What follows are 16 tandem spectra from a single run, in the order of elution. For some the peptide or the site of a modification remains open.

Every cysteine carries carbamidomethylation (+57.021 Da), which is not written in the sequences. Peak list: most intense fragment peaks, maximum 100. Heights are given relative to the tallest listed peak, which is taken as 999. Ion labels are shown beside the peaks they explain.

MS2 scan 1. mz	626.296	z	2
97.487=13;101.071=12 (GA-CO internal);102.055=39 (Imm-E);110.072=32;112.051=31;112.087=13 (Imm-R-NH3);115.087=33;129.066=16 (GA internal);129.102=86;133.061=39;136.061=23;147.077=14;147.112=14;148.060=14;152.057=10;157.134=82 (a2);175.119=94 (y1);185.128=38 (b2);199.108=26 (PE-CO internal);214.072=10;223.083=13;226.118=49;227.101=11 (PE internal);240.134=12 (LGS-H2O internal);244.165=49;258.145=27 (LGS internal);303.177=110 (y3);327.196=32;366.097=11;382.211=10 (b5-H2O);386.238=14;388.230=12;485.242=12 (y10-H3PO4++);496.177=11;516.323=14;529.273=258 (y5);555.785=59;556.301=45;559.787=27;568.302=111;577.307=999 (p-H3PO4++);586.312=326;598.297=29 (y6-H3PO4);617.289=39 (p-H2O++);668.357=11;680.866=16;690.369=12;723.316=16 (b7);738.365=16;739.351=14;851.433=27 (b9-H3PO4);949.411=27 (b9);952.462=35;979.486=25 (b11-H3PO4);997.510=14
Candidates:
- ALGSARS(ph)PEGAR, favoured, 75%
- ALGS(ph)ARSPEGAR, outside chance, 15%

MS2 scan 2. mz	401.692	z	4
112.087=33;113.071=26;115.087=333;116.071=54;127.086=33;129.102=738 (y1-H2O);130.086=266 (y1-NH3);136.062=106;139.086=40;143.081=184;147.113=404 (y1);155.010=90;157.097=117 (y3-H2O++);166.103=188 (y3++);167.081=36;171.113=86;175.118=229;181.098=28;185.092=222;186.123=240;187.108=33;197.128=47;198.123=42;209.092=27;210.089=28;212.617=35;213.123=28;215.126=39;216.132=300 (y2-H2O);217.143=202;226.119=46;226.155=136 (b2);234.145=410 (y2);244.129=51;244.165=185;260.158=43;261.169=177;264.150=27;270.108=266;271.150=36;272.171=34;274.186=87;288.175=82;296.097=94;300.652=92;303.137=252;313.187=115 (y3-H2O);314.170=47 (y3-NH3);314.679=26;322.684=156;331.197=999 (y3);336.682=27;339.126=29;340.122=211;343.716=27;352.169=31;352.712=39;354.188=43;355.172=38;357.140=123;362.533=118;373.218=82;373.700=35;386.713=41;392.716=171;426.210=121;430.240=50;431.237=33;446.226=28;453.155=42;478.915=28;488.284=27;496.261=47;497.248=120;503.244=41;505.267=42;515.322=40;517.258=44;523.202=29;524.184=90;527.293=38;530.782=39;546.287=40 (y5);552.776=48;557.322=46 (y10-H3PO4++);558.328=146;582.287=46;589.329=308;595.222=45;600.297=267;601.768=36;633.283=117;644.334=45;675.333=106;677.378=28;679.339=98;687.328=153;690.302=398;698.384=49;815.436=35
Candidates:
- KPS(ph)LS(ph)EKKTNPSK, favoured, 70%
- KPS(ph)LSEKKT(ph)NPSK, outside chance, 5%
- KPSLS(ph)EKKT(ph)NPSK, outside chance, 5%

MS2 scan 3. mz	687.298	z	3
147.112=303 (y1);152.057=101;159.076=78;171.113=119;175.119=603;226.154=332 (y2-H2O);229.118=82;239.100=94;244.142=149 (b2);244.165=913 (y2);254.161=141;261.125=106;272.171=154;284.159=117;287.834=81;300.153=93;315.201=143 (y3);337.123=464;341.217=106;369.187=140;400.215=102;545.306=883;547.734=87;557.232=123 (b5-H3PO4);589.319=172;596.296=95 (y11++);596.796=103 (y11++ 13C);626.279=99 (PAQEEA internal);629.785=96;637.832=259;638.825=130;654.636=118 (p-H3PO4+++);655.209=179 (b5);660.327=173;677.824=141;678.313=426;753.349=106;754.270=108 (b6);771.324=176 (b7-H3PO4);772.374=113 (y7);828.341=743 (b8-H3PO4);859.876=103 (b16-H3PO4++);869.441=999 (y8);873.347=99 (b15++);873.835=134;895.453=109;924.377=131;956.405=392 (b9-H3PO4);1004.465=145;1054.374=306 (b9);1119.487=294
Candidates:
- RSS(ph)EDVDGQHPAQEEAPK, uncertain, 55%
- RS(ph)SEDVDGQHPAQEEAPK, uncertain, 40%

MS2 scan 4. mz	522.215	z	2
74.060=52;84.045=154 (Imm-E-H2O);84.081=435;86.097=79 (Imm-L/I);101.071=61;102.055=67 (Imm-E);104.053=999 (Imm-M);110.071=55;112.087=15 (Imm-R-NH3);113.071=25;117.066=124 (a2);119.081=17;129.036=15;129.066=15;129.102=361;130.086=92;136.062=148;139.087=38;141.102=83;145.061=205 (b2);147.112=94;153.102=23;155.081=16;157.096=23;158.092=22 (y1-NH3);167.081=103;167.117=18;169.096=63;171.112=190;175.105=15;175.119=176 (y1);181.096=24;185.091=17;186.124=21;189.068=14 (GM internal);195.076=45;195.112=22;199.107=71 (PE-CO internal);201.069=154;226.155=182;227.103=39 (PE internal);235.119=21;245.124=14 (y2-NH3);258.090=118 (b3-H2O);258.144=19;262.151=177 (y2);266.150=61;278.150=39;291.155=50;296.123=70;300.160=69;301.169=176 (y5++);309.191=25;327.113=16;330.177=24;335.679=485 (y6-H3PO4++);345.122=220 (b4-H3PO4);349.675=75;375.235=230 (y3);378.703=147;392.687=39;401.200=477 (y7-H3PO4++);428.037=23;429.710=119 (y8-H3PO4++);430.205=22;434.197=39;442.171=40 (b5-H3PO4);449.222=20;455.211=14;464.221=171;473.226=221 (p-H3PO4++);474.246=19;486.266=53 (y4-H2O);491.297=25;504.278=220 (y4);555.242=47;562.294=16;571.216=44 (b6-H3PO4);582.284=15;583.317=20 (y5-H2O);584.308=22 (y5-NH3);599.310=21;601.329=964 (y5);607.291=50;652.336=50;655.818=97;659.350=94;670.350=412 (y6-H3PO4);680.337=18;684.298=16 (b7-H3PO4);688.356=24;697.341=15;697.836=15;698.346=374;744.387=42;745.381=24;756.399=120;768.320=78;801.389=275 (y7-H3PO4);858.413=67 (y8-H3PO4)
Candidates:
- SGMS(ph)PELSR, secure, 99%

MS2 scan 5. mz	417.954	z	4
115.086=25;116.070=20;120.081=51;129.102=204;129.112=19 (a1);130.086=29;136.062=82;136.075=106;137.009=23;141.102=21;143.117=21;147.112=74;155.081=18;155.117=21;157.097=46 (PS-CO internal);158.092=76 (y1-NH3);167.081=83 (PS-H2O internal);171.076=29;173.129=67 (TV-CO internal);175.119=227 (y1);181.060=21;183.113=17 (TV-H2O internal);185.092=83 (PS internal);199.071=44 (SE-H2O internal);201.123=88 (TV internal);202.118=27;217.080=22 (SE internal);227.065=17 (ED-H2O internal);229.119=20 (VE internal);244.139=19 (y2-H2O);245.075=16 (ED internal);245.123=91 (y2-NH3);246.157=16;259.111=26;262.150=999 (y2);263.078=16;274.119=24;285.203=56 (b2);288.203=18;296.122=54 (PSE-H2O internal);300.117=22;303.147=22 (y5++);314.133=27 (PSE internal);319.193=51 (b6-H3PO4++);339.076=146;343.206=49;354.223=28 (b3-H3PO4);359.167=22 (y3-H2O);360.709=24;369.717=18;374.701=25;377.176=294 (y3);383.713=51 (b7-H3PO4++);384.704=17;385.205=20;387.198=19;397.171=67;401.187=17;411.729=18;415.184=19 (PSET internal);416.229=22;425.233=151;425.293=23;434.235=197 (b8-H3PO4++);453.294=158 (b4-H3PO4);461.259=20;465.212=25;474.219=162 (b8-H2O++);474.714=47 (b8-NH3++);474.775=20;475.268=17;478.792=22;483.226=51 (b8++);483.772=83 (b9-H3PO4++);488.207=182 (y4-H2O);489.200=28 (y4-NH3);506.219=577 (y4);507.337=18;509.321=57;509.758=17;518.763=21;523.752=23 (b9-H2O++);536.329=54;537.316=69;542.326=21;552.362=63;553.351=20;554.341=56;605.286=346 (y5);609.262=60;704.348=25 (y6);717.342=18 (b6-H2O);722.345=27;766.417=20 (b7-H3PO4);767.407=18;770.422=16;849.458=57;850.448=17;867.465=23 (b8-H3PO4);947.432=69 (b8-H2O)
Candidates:
- RKS(ph)VPSETVVEDSR, probable, 90%
- RKSVPS(ph)ETVVEDSR, outside chance, 10%

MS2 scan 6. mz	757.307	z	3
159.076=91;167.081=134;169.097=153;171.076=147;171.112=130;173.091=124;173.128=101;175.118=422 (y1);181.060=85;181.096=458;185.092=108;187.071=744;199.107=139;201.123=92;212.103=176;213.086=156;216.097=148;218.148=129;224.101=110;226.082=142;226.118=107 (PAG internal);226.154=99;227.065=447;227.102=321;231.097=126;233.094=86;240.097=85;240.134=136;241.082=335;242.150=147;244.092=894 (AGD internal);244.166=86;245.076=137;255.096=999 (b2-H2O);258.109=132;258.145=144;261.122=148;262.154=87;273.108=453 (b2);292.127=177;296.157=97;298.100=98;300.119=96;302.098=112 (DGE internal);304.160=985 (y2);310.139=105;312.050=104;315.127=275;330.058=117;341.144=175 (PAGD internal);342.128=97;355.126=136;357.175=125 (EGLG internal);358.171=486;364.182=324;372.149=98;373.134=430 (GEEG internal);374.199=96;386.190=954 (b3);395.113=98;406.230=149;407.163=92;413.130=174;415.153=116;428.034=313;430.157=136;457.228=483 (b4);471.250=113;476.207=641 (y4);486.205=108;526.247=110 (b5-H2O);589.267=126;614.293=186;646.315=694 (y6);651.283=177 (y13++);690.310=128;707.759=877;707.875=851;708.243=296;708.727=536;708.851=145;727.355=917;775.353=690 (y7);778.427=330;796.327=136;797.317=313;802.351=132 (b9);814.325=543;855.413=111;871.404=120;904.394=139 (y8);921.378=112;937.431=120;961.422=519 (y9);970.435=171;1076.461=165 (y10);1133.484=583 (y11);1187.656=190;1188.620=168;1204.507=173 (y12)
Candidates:
- (ac)-TELASSGGGS(ph)PAGDGEEGLGDER, probable, 90%

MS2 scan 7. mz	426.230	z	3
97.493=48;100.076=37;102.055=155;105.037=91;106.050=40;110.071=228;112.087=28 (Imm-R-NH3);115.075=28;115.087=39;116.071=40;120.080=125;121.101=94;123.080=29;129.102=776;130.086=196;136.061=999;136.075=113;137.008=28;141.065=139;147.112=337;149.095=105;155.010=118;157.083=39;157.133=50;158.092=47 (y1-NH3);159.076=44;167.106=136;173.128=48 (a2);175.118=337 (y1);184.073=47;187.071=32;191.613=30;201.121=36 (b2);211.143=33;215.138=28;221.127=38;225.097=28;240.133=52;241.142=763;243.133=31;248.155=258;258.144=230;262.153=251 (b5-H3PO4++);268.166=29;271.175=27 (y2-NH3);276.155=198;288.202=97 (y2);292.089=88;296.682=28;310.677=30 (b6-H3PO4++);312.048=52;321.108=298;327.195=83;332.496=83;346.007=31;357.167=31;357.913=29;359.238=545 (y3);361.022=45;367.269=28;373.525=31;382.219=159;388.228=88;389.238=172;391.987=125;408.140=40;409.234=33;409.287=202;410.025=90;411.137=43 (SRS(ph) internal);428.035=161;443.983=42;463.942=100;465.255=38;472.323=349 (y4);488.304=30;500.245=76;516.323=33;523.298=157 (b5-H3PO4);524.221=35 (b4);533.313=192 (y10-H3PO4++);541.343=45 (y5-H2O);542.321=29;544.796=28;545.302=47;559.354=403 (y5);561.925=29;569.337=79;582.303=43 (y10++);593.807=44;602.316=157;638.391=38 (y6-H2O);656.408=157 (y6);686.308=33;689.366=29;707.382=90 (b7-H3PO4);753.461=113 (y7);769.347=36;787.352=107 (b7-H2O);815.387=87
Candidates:
- LSRS(ph)PPSLALR, probable, 95%
- LS(ph)RSPPSLALR, outside chance, 5%

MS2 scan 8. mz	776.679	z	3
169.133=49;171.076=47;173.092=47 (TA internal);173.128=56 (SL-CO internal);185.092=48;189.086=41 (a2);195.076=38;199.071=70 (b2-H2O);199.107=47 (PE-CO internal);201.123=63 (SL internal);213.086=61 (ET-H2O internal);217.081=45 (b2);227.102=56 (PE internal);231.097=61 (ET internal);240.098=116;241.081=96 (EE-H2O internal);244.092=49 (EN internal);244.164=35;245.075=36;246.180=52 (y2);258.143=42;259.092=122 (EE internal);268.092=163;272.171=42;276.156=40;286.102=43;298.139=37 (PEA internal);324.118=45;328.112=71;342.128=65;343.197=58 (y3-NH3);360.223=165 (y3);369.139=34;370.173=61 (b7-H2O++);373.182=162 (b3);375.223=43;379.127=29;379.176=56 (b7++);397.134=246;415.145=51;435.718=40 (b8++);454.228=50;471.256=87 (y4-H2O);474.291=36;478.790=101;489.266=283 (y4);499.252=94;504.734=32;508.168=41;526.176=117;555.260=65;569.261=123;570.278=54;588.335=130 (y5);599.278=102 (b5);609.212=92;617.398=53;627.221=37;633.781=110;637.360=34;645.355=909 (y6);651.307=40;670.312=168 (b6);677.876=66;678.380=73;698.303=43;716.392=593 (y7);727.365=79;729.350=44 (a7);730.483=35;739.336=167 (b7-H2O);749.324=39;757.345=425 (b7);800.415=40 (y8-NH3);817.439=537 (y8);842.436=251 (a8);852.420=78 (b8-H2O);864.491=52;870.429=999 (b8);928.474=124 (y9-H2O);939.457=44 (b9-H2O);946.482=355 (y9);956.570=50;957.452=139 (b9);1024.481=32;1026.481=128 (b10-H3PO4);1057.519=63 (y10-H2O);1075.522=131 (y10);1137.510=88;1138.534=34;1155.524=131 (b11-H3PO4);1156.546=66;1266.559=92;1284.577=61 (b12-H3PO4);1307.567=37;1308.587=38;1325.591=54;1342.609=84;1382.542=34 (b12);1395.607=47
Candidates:
- SERPEASLSS(ph)EEETAGVENVK, probable, 90%
- SERPEASLS(ph)SEEETAGVENVK, outside chance, 10%

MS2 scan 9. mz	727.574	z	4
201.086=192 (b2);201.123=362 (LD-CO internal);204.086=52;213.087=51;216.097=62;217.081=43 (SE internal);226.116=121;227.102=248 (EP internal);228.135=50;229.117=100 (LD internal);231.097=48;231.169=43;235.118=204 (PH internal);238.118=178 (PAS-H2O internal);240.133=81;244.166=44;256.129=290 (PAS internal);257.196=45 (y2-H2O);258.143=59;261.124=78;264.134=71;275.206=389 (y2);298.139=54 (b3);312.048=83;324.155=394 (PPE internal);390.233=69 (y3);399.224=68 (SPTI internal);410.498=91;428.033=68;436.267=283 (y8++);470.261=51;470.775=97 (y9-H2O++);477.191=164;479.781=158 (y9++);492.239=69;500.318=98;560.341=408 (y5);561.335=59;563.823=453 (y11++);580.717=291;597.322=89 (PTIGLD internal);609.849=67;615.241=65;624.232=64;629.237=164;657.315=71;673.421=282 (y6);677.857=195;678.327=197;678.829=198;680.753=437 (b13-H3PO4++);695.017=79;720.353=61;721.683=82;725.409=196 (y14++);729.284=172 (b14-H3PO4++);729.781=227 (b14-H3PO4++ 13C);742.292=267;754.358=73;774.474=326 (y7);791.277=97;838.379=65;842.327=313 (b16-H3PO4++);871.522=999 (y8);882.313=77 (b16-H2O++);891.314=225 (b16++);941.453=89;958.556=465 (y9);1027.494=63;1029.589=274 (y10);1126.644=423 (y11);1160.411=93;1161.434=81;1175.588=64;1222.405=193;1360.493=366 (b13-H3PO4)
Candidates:
- AEPHSEDDSHDAS(ph)PPEPASPTIGLDKK, uncertain, 50%
- AEPHS(ph)EDDSHDASPPEPASPTIGLDKK, outside chance, 35%
- AEPHSEDDS(ph)HDASPPEPASPTIGLDKK, outside chance, 15%

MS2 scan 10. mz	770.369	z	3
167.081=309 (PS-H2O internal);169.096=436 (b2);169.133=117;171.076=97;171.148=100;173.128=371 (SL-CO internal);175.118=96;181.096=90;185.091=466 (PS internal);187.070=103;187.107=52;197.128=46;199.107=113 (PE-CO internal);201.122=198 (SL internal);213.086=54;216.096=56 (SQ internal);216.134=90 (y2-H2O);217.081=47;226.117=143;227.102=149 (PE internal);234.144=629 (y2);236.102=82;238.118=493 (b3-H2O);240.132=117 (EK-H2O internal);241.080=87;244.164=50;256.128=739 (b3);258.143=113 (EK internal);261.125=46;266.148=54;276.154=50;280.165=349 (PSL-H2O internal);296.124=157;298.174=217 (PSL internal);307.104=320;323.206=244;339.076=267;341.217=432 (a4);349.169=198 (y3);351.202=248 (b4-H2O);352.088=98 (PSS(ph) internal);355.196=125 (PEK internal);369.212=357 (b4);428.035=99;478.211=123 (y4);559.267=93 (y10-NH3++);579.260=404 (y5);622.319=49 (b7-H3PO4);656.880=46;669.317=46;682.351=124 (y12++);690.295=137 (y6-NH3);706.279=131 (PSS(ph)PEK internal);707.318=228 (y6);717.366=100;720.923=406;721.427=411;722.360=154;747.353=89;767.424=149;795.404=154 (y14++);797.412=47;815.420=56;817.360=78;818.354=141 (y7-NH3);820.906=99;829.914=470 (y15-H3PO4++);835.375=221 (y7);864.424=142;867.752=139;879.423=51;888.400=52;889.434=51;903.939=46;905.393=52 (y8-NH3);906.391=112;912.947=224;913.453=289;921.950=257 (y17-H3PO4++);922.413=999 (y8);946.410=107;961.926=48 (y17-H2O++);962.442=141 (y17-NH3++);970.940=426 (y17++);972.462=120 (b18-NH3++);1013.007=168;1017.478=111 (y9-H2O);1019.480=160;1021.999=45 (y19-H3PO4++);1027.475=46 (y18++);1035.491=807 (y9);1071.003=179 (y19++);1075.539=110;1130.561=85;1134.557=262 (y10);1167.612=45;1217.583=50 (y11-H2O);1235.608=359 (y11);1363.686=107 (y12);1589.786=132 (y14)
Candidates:
- APSLPSS(ph)PEKTVLSQQTEDSK, secure, 98%

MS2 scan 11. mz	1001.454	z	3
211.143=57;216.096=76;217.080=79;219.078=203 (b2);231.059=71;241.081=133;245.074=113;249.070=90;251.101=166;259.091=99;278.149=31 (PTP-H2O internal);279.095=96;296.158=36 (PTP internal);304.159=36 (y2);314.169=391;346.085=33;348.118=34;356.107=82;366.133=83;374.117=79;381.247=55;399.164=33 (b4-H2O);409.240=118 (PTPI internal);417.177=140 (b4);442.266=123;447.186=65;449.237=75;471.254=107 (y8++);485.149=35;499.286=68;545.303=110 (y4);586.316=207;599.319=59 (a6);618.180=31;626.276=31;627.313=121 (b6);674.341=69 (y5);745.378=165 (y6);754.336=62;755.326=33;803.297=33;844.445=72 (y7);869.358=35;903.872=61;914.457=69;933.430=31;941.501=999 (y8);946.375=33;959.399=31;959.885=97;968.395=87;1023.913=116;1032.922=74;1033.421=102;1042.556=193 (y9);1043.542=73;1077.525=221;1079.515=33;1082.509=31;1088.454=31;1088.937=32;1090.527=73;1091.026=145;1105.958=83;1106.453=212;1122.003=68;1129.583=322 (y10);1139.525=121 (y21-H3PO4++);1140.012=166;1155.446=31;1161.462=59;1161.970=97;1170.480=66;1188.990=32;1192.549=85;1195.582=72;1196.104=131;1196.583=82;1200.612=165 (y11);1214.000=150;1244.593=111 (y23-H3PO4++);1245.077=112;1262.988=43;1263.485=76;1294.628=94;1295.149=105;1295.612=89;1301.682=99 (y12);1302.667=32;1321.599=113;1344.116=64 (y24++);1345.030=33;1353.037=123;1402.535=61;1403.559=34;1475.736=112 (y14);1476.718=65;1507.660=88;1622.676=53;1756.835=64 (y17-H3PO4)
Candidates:
- M(ox)APTPIPTRS(ph)PS(ph)DSSTASTPVAEQIER, uncertain, 40%
- M(ox)APTPIPT(ph)RS(ph)PSDSSTASTPVAEQIER, outside chance, 20%
- M(ox)APTPIPTRS(ph)PSDS(ph)STASTPVAEQIER, outside chance, 10%
- M(ox)APTPIPTRS(ph)PSDSS(ph)TASTPVAEQIER, outside chance, 5%

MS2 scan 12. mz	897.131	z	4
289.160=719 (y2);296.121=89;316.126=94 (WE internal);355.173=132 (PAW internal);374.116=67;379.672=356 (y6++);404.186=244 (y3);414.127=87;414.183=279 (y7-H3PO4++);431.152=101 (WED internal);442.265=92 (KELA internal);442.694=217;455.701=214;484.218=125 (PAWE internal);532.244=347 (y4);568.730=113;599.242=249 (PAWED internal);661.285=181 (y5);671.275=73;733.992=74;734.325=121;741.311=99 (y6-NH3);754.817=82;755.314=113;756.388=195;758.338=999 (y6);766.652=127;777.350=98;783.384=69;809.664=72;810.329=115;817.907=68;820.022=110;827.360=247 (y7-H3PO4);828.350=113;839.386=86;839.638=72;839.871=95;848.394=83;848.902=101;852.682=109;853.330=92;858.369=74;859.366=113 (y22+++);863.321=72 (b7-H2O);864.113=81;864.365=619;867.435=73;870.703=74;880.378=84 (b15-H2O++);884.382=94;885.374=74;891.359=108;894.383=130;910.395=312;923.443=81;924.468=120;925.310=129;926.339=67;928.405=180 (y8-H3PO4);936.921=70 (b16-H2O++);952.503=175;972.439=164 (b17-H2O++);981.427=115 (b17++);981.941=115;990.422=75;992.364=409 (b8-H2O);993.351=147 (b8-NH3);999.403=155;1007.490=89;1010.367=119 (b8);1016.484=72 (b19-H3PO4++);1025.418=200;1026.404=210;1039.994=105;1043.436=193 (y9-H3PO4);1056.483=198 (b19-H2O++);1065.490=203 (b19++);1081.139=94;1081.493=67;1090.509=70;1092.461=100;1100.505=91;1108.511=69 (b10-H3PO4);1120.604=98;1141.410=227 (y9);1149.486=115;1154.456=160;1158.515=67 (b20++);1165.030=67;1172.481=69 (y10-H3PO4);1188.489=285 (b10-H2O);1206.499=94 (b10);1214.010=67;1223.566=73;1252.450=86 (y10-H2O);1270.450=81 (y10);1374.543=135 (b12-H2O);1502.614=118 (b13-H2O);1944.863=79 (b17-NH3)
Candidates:
- ETS(ph)PTREEPVGEQKELAPAWEDTS(ph)PEQDNR, favoured, 70%
- ET(ph)SPTREEPVGEQKELAPAWEDTS(ph)PEQDNR, outside chance, 10%
- ETSPT(ph)REEPVGEQKELAPAWEDTS(ph)PEQDNR, outside chance, 10%

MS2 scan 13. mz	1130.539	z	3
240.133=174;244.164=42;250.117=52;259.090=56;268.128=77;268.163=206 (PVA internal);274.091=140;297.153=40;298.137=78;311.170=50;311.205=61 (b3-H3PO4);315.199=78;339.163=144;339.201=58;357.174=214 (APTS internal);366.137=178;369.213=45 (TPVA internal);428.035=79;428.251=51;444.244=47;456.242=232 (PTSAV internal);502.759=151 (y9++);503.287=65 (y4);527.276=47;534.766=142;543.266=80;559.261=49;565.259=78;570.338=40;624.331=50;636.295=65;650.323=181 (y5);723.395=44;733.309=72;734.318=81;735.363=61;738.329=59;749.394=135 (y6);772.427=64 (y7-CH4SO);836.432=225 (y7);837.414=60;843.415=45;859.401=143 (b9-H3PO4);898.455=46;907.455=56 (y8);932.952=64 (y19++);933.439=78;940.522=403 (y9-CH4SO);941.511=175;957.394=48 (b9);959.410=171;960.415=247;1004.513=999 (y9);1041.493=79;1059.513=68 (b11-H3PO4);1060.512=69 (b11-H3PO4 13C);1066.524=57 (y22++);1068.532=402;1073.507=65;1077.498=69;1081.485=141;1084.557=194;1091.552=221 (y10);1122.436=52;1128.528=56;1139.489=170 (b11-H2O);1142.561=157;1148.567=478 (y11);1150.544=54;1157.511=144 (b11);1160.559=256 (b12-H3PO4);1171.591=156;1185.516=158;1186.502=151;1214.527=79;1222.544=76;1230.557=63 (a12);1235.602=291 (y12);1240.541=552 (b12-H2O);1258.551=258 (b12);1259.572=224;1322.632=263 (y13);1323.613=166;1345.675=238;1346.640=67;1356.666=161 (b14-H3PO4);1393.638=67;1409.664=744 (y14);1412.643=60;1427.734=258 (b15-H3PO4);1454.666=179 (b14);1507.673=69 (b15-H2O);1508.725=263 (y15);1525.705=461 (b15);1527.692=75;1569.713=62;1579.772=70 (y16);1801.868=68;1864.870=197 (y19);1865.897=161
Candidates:
- KLS(ph)TTGSSDSITPVAPTSAVSSSGSPASVM(ox)TNIR, uncertain, 40%
- KLSTTGS(ph)SDSITPVAPTSAVSSSGSPASVM(ox)TNIR, outside chance, 20%
- KLST(ph)TGSSDSITPVAPTSAVSSSGSPASVM(ox)TNIR, outside chance, 15%
- KLSTT(ph)GSSDSITPVAPTSAVSSSGSPASVM(ox)TNIR, outside chance, 15%

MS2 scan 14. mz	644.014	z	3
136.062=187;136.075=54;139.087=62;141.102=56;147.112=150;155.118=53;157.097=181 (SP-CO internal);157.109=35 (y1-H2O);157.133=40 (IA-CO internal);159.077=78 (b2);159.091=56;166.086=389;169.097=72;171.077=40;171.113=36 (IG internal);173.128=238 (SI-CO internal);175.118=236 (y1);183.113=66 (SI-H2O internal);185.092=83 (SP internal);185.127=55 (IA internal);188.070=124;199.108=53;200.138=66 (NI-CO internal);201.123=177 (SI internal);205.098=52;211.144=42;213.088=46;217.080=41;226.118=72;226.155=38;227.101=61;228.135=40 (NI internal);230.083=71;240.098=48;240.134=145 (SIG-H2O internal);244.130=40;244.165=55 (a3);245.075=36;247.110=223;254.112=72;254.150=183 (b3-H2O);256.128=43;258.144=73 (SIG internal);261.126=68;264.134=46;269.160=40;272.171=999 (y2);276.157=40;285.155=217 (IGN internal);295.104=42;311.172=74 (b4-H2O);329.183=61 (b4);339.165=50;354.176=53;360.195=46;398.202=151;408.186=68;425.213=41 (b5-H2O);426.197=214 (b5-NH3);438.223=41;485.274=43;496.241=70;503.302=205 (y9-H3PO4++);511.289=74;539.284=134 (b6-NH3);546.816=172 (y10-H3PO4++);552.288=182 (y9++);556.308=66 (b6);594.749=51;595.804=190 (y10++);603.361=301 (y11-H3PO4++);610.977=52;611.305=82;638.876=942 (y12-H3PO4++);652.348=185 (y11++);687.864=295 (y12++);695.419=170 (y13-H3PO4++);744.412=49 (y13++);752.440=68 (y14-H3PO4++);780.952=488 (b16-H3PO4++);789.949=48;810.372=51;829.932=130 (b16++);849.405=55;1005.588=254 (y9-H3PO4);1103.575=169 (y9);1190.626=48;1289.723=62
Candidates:
- ASIGNIALSPSPVRKS(ph)PR, probable, 85%
- ASIGNIALSPS(ph)PVRKSPR, outside chance, 10%

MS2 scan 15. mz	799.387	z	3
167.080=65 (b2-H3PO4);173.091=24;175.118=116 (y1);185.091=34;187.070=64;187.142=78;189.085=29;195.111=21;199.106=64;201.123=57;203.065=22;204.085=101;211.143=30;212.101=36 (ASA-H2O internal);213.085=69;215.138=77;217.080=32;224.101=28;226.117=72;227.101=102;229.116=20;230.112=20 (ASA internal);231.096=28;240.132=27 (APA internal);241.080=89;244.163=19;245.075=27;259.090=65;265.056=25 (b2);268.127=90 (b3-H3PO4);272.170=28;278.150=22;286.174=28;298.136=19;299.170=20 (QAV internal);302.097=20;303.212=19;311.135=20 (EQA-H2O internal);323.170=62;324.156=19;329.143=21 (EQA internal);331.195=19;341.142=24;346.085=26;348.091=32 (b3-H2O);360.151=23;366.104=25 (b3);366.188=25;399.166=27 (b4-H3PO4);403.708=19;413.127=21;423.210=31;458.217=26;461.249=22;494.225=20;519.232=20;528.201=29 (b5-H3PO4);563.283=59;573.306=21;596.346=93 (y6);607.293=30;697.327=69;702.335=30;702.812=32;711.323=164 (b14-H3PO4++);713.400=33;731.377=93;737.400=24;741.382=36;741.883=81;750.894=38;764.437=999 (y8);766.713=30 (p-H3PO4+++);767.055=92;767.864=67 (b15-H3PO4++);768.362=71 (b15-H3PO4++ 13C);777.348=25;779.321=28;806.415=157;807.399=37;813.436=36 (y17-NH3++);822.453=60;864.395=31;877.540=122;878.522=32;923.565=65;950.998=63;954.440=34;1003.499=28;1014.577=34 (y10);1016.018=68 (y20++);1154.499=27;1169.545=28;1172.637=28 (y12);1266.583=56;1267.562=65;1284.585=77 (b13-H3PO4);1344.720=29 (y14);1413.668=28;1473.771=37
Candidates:
- S(ph)PTMEQAVQTASAHLPAPAPVGR, probable, 90%

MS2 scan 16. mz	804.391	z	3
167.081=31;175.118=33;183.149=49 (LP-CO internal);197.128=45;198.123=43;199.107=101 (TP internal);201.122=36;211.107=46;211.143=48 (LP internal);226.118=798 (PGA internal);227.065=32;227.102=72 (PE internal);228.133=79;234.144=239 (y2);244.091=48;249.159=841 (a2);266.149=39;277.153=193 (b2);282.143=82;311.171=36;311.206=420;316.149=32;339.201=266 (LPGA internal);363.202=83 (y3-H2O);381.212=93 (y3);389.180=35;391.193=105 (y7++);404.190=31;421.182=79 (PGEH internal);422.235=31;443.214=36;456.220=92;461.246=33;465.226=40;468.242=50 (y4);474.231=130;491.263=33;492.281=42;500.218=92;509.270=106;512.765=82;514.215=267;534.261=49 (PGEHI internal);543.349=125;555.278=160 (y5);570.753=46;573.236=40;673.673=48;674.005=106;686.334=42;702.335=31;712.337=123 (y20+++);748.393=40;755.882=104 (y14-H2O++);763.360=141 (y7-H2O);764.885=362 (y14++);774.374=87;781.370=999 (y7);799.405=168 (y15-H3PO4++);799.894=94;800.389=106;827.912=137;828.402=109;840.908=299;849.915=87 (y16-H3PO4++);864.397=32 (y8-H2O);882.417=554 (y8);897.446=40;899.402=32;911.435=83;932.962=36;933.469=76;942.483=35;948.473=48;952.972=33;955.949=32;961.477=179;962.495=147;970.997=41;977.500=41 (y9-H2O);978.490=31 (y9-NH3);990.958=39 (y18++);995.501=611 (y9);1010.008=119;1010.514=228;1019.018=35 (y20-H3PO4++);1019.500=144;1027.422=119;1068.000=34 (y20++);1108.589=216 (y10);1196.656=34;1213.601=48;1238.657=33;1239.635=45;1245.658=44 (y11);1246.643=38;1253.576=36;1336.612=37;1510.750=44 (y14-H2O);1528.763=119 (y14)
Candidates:
- YLPGAITS(ph)PGEHILTPESSFSK, secure, 98%

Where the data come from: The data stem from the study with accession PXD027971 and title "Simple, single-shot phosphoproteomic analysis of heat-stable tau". The study's record names Macaca mulatta and Rattus norvegicus. Conditions of this sample: material: dorsolateral prefrontal cortex; time: 15.5 years of age; age group: young; extract: heat-stable fraction, TiO2 phosphopeptide enrichment. The protein sample was treated with trypsin for digestion. Acquisition instrument: Q Exactive.